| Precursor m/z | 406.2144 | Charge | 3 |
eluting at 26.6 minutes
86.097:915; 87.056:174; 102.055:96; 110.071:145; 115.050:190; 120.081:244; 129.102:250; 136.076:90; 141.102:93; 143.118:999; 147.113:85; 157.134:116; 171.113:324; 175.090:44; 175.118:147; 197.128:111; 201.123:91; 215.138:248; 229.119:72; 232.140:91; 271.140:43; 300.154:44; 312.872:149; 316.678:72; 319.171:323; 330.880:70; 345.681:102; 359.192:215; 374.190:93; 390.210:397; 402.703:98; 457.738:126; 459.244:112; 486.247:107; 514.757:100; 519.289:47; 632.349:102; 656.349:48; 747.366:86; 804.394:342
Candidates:
1) AVELGDK(gg)ASGR: 0.99
PTMs: a diglycine remnant of ubiquitin on K7
Molecular formula: C49H85N17O19
Calculated monoisotopic mass: 1215.6208 Da
Bonds covered: 9 of 10
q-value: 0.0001
Protein's organism: Mus musculus
Precursor neutral mass: 1215.621 Da
Residues whose order the peaks leave open: A1-V2
Assigned peaks: [(175.118, "y1"), (232.140, "y2"), (319.171, "y3"), (390.210, "y4"), (632.349, "y5"), (316.678, "y5²⁺"), (747.366, "y6"), (374.190, "y6²⁺"), (804.394, "y7"), (402.703, "y7²⁺"), (459.244, "y8²⁺"), (171.113, "b2"), (300.154, "b3"), (514.757, "y9-H2O²⁺"), (143.118, "a2"), (201.123, "int. VE-CO"), (229.119, "int. VE"), (86.097, "imm(L/I)"), (102.055, "imm(E)")]

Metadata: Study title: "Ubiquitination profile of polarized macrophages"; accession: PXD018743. Derived from Mus musculus. The study profiles protein ubiquitination in mouse macrophages polarized by different stimuli. Macrophages treated with PBS (control), LPS (pro-inflammatory) or IL-4 (alternative stimulation) were subjected to ubiquitin-remnant (K-ε-GG) peptide enrichment and label-free LC-MS/MS, one run per condition. Conditions of this sample: material: macrophages; treatment: vehicle (PBS); extract: K-ε-GG ubiquitin remnant peptide enrichment. Digestion protease: trypsin. Instrument: Q Exactive, HCD.